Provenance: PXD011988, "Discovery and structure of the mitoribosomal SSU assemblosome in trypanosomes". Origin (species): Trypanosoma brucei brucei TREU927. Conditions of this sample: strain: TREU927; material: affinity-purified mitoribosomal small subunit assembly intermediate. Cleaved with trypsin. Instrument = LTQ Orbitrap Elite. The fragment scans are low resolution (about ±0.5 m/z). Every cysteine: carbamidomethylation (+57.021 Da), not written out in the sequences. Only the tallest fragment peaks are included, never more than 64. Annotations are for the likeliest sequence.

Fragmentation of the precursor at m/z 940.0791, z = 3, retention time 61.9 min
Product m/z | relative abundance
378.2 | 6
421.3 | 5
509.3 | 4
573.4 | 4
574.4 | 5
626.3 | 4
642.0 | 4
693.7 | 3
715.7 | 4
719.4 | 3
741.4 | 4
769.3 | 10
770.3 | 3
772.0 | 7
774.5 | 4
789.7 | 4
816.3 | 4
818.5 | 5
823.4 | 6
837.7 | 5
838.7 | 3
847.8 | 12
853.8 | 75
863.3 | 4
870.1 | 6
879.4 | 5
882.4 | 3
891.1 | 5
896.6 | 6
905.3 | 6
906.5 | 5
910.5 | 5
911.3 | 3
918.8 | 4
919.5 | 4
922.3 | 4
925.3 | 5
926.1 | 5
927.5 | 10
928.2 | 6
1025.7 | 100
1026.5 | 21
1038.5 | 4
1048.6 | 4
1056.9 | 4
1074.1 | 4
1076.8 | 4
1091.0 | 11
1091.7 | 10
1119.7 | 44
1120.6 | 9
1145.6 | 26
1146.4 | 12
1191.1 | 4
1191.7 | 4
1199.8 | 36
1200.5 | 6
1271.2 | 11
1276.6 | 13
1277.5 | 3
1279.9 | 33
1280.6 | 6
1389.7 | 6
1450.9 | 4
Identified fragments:
mz,ion
574.4,y5
818.5,y7 +DE
1048.6,y9 +DD
1145.6,y10 +P
1276.6,y11 +M
1389.7,y12 +I
870.1,y15^2+ +VLH
927.5,y16^2+ +D
1025.7,y18^2+ +PV
1091.0,y19^2+ +M
1119.7,y20^2+ +G
1199.8,y21^2+ +C
1279.9,y22^2+ +C
853.8,y22^3+
421.3,b3 +FLC
769.3,b6 +CGM
772.0,b13^2+
837.7,b14^2+ +M
847.8,y22-H2O^3+ or y22-NH3^3+
770.3,b6 isotope
1146.4,y10 isotope
1277.5,y11 isotope
Candidate: FLCCGMPVDVLHIMPDDDESPNEK
P(correct): 0.99
Alternatives: -
Modified residues: only the fixed ones
Formula: C119H184N30O41S4
Calculated monoisotopic mass: 2817.2118 Da
Error: +1.3 ppm
Intensity explained: 67%
From protein: Translation elongation factor KOW-like domain-containing protein (Tb03.30P12.340, Q57ZD8)
Organism: Trypanosoma brucei
Measured neutral mass: 2817.215 Da